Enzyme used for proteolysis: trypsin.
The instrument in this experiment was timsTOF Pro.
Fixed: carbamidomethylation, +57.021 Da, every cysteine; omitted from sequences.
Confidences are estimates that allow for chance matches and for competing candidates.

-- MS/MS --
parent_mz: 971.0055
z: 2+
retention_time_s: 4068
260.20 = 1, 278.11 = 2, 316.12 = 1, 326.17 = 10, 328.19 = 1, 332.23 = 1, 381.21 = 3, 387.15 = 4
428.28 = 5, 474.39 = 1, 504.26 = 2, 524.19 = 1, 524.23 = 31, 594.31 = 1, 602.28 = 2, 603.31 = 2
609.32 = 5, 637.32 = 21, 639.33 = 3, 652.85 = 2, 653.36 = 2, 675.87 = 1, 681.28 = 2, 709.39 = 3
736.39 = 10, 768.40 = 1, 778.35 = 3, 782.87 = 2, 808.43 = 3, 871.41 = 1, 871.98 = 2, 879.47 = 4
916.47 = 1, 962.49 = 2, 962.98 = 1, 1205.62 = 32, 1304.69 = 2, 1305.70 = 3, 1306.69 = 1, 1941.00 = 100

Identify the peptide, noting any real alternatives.
- [Gln->pyro-Glu]-QSPIDIVPTQAQHDPALK [99%]

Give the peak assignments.
260.20	y2
326.17	int. PID
328.19	int. DIV
428.28	y4
504.26	y9^2
524.23	b5
594.31	y11-18^2
603.31	y11^2
609.32	a6
637.32	b6
652.85	y12^2
653.36	y12^2 iso1
709.39	y13^2
736.39	b7
808.43	y7
871.98	y16^2
879.47	y8
916.47	b9-18
962.49	precursor-17^2
1205.62	y11
1304.69	y12
1305.70	y12 iso1
1941.00	precursor

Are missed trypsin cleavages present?
Missed cleavages: none.

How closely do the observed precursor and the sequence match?
Theory gives m/z 971.0074; the error is then -2.0 ppm.